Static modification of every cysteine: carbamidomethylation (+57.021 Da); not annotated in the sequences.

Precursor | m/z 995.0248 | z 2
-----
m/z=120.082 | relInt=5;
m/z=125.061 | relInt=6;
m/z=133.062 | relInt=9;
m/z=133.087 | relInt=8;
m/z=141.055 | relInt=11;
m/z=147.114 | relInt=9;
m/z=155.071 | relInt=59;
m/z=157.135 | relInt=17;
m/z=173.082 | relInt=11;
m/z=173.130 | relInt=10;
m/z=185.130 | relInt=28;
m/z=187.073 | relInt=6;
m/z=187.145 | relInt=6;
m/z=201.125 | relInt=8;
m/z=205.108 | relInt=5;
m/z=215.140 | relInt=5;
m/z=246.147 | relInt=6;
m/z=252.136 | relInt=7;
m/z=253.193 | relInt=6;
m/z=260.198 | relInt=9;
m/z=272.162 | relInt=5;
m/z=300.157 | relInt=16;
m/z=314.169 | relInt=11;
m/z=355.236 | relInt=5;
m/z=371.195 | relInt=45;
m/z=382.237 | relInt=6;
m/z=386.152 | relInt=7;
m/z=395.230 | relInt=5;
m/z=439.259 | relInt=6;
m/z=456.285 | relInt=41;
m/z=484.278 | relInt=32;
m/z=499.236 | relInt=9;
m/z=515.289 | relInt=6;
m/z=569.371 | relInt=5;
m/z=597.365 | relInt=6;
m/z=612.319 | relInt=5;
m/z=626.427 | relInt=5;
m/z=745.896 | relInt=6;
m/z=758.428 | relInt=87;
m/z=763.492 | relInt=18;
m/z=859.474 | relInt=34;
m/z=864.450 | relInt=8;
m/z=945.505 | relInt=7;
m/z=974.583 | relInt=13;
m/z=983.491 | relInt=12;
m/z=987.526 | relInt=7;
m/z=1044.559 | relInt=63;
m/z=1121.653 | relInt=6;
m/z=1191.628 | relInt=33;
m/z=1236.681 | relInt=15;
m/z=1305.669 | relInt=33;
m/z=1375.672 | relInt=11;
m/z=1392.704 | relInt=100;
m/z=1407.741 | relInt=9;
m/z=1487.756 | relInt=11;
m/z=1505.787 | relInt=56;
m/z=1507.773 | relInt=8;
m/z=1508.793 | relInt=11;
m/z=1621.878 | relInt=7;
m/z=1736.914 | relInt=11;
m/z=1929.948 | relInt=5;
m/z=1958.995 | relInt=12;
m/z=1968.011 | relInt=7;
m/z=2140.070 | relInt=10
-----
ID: ALEGIISNFGQTPCQLLK
Match confidence: 0.99
Precursor error: -2.5 ppm
Bond coverage: 12 of 17
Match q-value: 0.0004
Protein match: Neurobeachin-like protein 2 (NBEAL2, Q6ZNJ1)
Location: 2322-2339
Order not fixed by the main ion series: A1-L2, E3-G4, P13-L16
Annotated peaks: 120.082: Imm-F | 147.114: y1 | 157.135: a2 | 173.130: int IS-28 | 185.130: b2 | 187.073: int EG | 201.125: int IS | 260.198: y2 | 300.157: int LEG | 355.236: int QLL | 371.195: b4 | 386.152: int PCQ | 456.285: a5 | 484.278: b5 | 499.236: int PCQL | 569.371: a6 | 597.365: b6 | 612.319: int PCQLL | 758.428: y6 | 859.474: y7 | 945.505: b9 | 987.526: y8 | 1044.559: y9 | 1191.628: y10 | 1305.669: y11 | 1375.672: y12-17 | 1392.704: y12 | 1505.787: y13

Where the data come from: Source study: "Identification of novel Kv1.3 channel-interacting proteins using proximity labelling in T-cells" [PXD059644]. The sample material stems from Homo sapiens. Sample conditions: strain: Jurkat clone E6-1; material: cells; medium: RPMI-1640 with 10% FBS. The digest was prepared with trypsin. Instrument of acquisition: Q Exactive. These are deconvoluted peaks, so an ion of higher charge, the precursor included, can appear at its 1+ m/z.